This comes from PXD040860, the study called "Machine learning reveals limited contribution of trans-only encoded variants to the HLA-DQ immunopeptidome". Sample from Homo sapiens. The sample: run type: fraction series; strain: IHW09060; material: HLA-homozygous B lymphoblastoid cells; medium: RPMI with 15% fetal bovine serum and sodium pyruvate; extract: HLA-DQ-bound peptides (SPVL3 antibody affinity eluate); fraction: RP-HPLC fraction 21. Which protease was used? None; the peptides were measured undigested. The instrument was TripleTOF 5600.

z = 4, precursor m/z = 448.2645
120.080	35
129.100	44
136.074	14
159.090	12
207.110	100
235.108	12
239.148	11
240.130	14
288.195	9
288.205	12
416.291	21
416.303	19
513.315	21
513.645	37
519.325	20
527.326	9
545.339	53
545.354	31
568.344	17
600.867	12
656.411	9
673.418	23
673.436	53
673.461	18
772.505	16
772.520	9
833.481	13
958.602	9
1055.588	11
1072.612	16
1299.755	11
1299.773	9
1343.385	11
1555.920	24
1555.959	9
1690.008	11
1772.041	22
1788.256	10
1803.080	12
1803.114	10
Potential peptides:
#1 SFQKVKNWVKELRK [near certain, 99%]
PTMs: none
Elemental formula: C83H136N24O20
Theoretical neutral mass: 1789.0363 Da
Intensity explained: 57%
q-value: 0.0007
Order not fixed by the main ion series: Q3-K4, L12-K14
Matched peaks: 207.110 is a2; 545.339 is y4; 673.436 is y5; 129.100 is y1-H2O; 120.080 is F immonium; 519.325 is y12³⁺; 416.303 is y3; 568.344 is y13³⁺; 1072.612 is y8; 772.505 is y6; 159.090 is W immonium; 600.867 is y9²⁺; 235.108 is b2; 1055.588 is y8-NH3; 656.411 is y5-NH3; 1299.773 is y10; 1555.959 is y12; 527.326 is y4-H2O; 958.602 is y7